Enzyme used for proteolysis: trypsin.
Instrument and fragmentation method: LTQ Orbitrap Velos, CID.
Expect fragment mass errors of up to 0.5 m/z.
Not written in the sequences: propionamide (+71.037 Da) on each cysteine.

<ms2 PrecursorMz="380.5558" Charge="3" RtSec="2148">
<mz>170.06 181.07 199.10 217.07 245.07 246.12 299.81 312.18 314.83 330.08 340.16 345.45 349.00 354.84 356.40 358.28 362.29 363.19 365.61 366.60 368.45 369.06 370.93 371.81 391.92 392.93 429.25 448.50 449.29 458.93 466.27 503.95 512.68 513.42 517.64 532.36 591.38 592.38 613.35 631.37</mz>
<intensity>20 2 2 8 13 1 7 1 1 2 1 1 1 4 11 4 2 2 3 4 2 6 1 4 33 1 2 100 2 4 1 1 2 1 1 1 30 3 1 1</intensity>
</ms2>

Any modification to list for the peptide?
No.

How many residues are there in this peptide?
A total of 10 residues.

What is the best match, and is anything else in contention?
* DELALGRPLR, probability 0.99

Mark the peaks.
ion	m/z
a2	217.07
b2	245.07
y5++	299.81
y6++	356.40
b3	358.28
y7++	391.92
y8++	448.50

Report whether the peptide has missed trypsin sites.
No missed cleavages.

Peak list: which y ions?
y5, y6, y7 and y8.